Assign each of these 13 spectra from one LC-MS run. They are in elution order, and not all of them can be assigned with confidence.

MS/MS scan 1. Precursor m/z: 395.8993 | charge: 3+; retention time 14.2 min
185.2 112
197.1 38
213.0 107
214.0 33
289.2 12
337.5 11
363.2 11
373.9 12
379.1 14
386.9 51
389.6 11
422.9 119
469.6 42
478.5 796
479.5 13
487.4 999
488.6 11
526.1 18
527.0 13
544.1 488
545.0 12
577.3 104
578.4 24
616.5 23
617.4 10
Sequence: unknown

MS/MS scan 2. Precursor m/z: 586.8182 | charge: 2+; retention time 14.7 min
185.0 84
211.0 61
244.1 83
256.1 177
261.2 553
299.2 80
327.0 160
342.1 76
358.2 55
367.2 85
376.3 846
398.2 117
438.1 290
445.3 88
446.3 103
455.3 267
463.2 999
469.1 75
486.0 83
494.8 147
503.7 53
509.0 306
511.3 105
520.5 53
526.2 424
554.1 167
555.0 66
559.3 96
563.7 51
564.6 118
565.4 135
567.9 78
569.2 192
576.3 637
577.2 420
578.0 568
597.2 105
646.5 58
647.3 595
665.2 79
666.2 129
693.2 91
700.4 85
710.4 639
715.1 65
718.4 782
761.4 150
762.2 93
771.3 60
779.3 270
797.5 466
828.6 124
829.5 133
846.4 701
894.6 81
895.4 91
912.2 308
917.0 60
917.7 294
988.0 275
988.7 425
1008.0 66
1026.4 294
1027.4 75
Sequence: LAAAQAALSN[Deamidated]NK
ID confidence: fairly confident, 95%
Identified fragments: 463.2 y4+, 376.3 y3+, 718.4 y7+, 846.4 y8+, 710.4 b8+, 576.3 y5+, 647.3 y6+, 578.0 prec-H2O++, 261.2 y2+, 797.5 b9+, 988.7 y10+, 526.2 b6+, 1026.4 b11+, 917.7 y9+, 438.1 b5-NH3+, 779.3 b9-H2O+, 455.3 b5+, 256.1 b3+, 327.0 b4+, 494.8 y10++, 597.2 b7+, 446.3 y4-NH3+, 559.3 y5-NH3+, 895.4 b10-NH3+, 700.4 y7-H2O+, 185.0 b2+, 244.1 y2-NH3+, 894.6 b10-H2O+, 299.2 a4+, 1027.4 b11+ 13C, 358.2 y3-H2O+

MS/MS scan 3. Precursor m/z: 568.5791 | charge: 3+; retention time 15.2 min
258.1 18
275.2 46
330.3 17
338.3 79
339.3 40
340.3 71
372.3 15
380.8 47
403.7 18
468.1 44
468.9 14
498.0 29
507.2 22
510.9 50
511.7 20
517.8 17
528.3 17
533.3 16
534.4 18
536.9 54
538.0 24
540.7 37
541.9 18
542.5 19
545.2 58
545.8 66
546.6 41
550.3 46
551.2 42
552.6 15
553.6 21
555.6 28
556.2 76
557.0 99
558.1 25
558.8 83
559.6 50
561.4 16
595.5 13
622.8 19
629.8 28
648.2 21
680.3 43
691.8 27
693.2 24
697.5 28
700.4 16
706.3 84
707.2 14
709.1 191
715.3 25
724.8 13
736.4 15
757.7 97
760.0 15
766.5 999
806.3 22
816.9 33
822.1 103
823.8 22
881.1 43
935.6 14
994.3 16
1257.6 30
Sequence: ATN[Deamidated]GNNHLGGDDFDQK
ID confidence: fairly confident, 90%
Identified fragments: 766.5 y14++, 709.1 y13++, 557.0 y10-H2O++, 757.7 y14-NH3++ or y14-H2O++, 706.3 b14-H2O++, 680.3 y12++, 881.1 y8+, 816.9 y15++, 715.3 b14++

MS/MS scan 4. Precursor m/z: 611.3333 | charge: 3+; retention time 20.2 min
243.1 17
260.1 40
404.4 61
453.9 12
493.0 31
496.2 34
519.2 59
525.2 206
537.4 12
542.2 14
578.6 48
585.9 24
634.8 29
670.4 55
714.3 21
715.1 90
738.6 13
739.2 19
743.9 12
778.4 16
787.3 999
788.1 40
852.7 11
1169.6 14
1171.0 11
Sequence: VC[Carbamidomethyl]PHAAIRPVLVDAGEK
ID confidence: fairly confident, 90%
Identified fragments: 787.3 y15++, 525.2 y15+++, 715.1 b13++, 404.4 y4+, 519.2 y5+, 578.6 y16+++, 260.1 b2+, 634.8 y12++, 714.3 y7-NH3+

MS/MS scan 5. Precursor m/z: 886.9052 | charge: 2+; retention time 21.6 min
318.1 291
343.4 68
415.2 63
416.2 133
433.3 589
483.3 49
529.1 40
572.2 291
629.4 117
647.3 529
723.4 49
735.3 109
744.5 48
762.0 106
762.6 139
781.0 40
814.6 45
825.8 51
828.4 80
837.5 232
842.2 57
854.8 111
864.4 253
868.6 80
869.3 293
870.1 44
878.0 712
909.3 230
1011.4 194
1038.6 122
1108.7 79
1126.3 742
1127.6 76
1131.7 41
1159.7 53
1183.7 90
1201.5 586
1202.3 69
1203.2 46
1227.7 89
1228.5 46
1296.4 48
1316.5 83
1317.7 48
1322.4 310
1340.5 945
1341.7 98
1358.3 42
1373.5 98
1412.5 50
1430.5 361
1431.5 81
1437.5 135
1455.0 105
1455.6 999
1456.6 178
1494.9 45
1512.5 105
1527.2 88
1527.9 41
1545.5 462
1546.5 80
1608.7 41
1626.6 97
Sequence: VKDGGDYEFDTIN[Deamidated]GNK
ID confidence: fairly confident, 95%
Identified fragments: 1455.6 b13+, 1340.5 b12+, 1126.3 b10+, 878.0 prec-H2O++, 433.3 y4+, 1201.5 y10+, 647.3 y6+, 1545.5 y14+, 1430.5 y13+, 318.1 y3+, 572.2 b6+, 864.4 b8+, 837.5 y15++, 909.3 y8+, 1011.4 b9+, 1456.6 b13+ 13C, 1437.5 b13-H2O+, 1038.6 y9+, 735.3 b7+, 1512.5 b14+, 1373.5 y12+, 1626.6 b15+, 1316.5 y11+, 1431.5 y13+ 13C, 1546.5 y14+ 13C, 828.4 y15-H2O++, 1202.3 y10+ 13C, 415.2 y4-H2O+, 1412.5 y13-H2O+, 1317.7 y11+ 13C, 1608.7 b15-H2O+

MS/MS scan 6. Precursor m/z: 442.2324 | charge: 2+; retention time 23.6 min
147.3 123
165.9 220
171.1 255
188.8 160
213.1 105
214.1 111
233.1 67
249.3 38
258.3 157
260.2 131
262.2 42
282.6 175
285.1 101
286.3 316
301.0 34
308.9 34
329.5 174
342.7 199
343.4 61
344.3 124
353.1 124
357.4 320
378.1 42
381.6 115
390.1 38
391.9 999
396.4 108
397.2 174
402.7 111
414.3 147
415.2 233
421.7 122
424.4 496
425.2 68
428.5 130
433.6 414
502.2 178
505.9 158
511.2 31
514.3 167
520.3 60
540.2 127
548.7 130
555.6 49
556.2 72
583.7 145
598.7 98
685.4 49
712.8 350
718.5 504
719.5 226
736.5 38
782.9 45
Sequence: TPEKVYF
ID confidence: fairly confident, 95%
Identified fragments: 391.9 y6++, 718.5 b6+, 433.6 prec-H2O++, 171.1 a2+, 719.5 b6+ 13C, 329.5 y2+, 428.5 y3+, 343.4 y5++, 555.6 b5+, 685.4 y5+

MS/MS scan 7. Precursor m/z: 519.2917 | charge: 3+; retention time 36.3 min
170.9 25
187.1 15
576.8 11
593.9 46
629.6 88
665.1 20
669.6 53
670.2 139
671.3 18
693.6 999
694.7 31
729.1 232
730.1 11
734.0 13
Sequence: VAGAAIQWLRDEVK
ID confidence: fairly confident, 90%
Identified fragments: 693.6 y12++, 729.1 y13++, 629.6 y10++, 593.9 y9++, 665.1 y11++

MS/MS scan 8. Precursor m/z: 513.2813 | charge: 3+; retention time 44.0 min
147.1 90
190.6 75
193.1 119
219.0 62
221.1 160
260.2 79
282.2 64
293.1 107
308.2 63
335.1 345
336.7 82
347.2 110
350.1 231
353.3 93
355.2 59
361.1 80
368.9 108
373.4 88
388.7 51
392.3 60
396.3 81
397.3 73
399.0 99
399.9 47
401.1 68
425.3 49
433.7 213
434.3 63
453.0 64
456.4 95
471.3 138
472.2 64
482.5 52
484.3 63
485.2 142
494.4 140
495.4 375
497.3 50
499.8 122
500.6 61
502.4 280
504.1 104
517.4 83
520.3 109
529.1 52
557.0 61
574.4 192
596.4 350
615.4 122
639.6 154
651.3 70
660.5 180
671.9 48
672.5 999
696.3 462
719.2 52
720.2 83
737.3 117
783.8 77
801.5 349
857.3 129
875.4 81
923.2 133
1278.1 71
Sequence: AFQGLGYEGLELLK
ID confidence: confident, 99%
Identified fragments: 672.5 y6+, 696.3 b13++, 596.4 y11++, 801.5 y7+, 502.4 y4+, 433.7 b8++, 574.4 b6+ or b11-H2O++, 660.5 y12++, 615.4 y5+, 737.3 b7+, 347.2 b3+, 147.1 y1+, 373.4 y3+, 517.4 b5+, 336.7 y6++, 260.2 y2+, 651.3 y12-H2O++, 401.1 y7++, 484.3 y4-H2O+, 308.2 y5++, 219.0 b2+, 392.3 y7-H2O++

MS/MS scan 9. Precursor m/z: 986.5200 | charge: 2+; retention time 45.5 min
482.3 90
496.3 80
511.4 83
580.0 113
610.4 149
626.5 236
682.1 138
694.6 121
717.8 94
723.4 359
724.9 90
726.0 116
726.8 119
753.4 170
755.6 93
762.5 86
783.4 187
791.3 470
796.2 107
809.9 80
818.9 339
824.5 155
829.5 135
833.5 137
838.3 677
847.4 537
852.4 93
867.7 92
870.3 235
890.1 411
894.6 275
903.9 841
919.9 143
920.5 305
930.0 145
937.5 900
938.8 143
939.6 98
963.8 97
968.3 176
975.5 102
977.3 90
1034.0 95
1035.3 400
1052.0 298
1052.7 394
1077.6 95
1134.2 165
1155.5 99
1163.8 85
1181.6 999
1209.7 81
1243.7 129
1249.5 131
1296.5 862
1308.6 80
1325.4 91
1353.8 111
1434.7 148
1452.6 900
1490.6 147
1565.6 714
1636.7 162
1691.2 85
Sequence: IPAAEKIDVDEN[Deamidated]GVIAGLF
ID confidence: confident, 98%
Identified fragments: 1181.6 b11+, 937.5 b9+, 1452.6 b14+, 1296.5 b12+, 903.9 b18++, 1565.6 b15+, 838.3 b8+, 847.4 b17++, 791.3 y8+, 1035.3 y10+, 1052.7 b10+, 723.4 b7+, 818.9 b16++, 920.5 y9+, 783.4 b15++, 1134.2 y11+, 1636.7 b16+, 610.4 b6+, 1434.7 b14-H2O+, 1490.6 y14+, 930.0 y18++, 1249.5 y12+, 977.3 prec-H2O++, 482.3 b5+

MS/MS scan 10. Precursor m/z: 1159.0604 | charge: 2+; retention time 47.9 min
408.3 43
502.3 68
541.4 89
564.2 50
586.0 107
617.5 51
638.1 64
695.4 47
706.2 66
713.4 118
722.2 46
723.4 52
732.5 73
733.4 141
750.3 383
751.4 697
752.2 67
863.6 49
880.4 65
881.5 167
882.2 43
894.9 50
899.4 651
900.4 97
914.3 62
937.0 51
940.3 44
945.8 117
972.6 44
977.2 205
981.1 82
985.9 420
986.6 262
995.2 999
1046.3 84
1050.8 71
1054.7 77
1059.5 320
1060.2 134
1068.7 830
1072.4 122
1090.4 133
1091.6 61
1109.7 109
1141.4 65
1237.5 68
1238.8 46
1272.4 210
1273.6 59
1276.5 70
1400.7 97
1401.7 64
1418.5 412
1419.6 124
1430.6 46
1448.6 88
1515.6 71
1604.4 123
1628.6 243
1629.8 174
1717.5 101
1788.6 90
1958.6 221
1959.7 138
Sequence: TKEPGSLGEPLYQDIC[Carbamidomethyl]TVFY
ID confidence: confident, 99%
Identified fragments: 995.2 b18++, 1068.7 b19++, 899.4 b9+, 985.9 b18-H2O++, 1418.5 y11+, 1059.5 b19-H2O++, 1628.6 b15+, 1958.6 y17+, 1272.4 b12+, 1629.8 b15+ 13C, 881.5 b9-H2O+, 1959.7 y17+ 13C, 1419.6 y11+ 13C, 1604.4 y13+, 713.4 b7+, 1717.5 y14+, 900.4 b9+ 13C, 1400.7 b13+, 1788.6 b16+, 1515.6 b14+, 1401.7 b13+ 13C, 1273.6 b12+ 13C, 894.9 b16++, 695.4 b7-H2O+

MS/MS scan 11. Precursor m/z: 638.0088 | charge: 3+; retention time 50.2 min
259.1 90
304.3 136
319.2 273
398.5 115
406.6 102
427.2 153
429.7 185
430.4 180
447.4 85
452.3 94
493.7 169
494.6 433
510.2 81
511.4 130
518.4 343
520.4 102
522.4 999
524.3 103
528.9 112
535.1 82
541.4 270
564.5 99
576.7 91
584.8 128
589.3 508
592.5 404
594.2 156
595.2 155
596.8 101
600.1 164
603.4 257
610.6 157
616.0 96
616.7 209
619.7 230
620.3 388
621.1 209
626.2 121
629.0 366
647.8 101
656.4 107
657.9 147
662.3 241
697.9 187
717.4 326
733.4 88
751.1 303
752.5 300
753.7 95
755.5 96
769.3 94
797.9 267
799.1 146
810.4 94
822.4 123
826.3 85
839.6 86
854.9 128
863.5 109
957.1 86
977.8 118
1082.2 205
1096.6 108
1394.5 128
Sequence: VSGDSPIIEALIQAAQN[Deamidated]GK
ID confidence: fairly confident, 95%
Identified fragments: 589.3 y6+, 629.0 y12++, 518.4 y5+, 717.4 y7+, 319.2 y3+, 662.3 b13++, 697.9 b14++, 863.5 y17++, 656.4 b7+, 769.3 b8+, 733.4 b15++, 447.4 y4+

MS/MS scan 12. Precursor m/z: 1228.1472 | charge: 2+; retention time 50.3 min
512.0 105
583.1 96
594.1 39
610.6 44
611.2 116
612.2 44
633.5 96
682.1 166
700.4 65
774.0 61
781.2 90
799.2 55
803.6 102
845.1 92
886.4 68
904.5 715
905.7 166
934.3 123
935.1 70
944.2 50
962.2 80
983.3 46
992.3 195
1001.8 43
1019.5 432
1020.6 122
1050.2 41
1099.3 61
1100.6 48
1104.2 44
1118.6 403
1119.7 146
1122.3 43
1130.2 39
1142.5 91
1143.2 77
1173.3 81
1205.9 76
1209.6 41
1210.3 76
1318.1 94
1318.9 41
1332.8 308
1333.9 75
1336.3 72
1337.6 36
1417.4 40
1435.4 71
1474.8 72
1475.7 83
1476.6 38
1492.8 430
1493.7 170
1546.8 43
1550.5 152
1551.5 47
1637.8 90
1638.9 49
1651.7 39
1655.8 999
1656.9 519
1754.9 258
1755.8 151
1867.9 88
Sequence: AVSVDDLVYC[Carbamidomethyl]TIVDTGITASVKK picked at isotope +1
ID confidence: confident, 99%
Identified fragments: 1655.8 y15+, 904.5 y9+, 1656.9 y15+ 13C, 1019.5 y10+, 1492.8 y14+, 1118.6 y11+, 1332.8 y13+, 1754.9 y16+, 992.3 y18++, 1493.7 y14+ 13C, 905.7 y9+ 13C, 1755.8 y16+ 13C, 1119.7 y11+ 13C, 934.3 a9+ or y17++, 1020.6 y10+ 13C, 803.6 y8+, 633.5 y6+, 1142.5 y21++, 1637.8 y15-H2O+, 1867.9 y17+, 1475.7 y14-NH3+, 1333.9 y13+ 13C, 1474.8 y14-H2O+, 886.4 y9-H2O+, 700.4 b7+, 1100.6 y11-H2O+, 1651.7 b15+, 1476.6 y14-NH3+ 13C

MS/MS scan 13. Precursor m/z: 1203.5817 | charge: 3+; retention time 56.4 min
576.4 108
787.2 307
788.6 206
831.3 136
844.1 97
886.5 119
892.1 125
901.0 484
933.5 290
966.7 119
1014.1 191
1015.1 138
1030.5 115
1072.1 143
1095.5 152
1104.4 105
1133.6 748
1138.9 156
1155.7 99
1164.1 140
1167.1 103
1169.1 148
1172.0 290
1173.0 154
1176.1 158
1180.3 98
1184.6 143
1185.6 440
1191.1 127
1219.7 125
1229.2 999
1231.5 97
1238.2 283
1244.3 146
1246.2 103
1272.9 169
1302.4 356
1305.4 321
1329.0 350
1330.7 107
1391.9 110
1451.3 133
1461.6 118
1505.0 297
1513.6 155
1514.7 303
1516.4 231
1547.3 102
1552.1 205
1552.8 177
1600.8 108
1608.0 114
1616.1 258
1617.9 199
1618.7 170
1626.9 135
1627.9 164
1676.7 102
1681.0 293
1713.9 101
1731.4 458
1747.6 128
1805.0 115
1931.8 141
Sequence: QISDGGQAM[Oxidation]AQGATEQASAIQELTASIDEIAQETK picked at isotope +2
ID confidence: doubtful, 25%
Close rivals: QISDGGQAM[Oxidation]AQGATEQASAIQ[Deamidated]ELTASIDEIAQETK picked at isotope +1 - doubtful, 20%; QISDGGQAM[Oxidation]AQGATEQ[Deamidated]ASAIQELTASIDEIAQETK picked at isotope +1 - doubtful, 15%; QISDGGQAM[Oxidation]AQ[Deamidated]GATEQASAIQELTASIDEIAQETK picked at isotope +1 - doubtful, 15%
Either deamidation, or the instrument picked a heavier isotope.
Identified fragments (first sequence): 1133.6 y10+, 901.0 b19-H2O++, 1329.0 b27-H2O++, 1305.4 y12+, 933.5 y8+, 1616.1 b32++, 1516.4 b30++ or y29-H2O++, 1552.1 b31++, 1931.8 b20+, 831.3 b17++, 1747.6 b18+, 966.7 b20++, 1461.6 b15+, 1030.5 b21++, 576.4 y5+, 1231.5 b13+

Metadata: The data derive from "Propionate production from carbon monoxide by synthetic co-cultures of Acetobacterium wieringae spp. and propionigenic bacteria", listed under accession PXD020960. Species in the dataset: Acetobacterium wieringae and Anaerotignum neopropionicum DSM 3847. The study asks how a synthetic co-culture of the carboxydotrophic acetogen Acetobacterium wieringae strain JM and the propionigenic Anaerotignum neopropionicum converts carbon monoxide into propionate. Co-cultures grown on CO with acetate were sampled for proteomics at the acetogenic phase (day 4) and at later propionigenic phases (days 11 and 15); gel lanes were cut into slices and measured separately. Protease: trypsin. The spectra come from LTQ Orbitrap, and fragmentation was by CID. Expect fragment mass errors of up to 0.5 m/z.